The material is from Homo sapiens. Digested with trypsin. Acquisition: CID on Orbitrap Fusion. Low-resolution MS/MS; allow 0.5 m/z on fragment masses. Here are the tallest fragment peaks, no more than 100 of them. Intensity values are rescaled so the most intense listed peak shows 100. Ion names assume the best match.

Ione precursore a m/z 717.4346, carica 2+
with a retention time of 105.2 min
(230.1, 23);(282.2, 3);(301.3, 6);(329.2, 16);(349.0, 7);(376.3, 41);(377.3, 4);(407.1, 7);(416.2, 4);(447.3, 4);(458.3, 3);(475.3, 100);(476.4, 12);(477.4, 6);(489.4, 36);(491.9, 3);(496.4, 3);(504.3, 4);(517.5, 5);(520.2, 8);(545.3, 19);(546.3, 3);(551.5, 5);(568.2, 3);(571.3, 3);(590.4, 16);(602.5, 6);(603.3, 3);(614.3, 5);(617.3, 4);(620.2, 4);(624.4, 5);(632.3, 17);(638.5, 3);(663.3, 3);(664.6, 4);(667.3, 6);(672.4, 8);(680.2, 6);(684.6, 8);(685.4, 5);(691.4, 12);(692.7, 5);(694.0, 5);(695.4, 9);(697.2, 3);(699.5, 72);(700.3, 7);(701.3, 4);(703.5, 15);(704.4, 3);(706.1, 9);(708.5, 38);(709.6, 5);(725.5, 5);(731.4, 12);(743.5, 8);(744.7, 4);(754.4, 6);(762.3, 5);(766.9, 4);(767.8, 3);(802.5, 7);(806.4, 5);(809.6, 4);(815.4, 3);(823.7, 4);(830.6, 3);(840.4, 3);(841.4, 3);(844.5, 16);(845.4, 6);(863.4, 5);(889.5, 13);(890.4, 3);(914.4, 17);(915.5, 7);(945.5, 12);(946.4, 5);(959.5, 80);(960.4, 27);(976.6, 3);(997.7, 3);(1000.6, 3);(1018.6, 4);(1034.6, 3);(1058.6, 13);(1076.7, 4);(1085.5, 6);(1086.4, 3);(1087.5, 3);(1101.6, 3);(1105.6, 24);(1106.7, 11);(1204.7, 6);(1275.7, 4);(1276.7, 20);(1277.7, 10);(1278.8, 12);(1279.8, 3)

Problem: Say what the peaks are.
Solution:
m/z 301.3: a1
m/z 329.2: b1
m/z 376.3: y1
m/z 377.3: y1 isotope
m/z 416.2: b2
m/z 458.3: y2-NH3
m/z 475.3: y2
m/z 476.4: y2 isotope
m/z 545.3: b3
m/z 546.3: b3 isotope
m/z 590.4: y3
m/z 614.3: b4-H2O
m/z 632.3: b4
m/z 703.5: y4
m/z 704.4: y4 isotope
m/z 708.5: precursor-H2O(2+)
m/z 731.4: b5
m/z 802.5: y5
m/z 844.5: b6
m/z 845.4: b6 isotope
m/z 889.5: y6
m/z 890.4: y6 isotope
m/z 959.5: b7
m/z 960.4: b7 isotope
m/z 1000.6: y7-H2O
m/z 1018.6: y7
m/z 1058.6: b8
m/z 1105.6: y8
m/z 1106.7: y8 isotope

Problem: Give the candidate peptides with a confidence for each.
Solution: [+229.1629]-VSESVIDVK[+229.1629]
Conf.: near certain, 99%

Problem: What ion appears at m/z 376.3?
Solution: What appears at m/z 376.3 is y1, namely the last residue (K), charge 1+.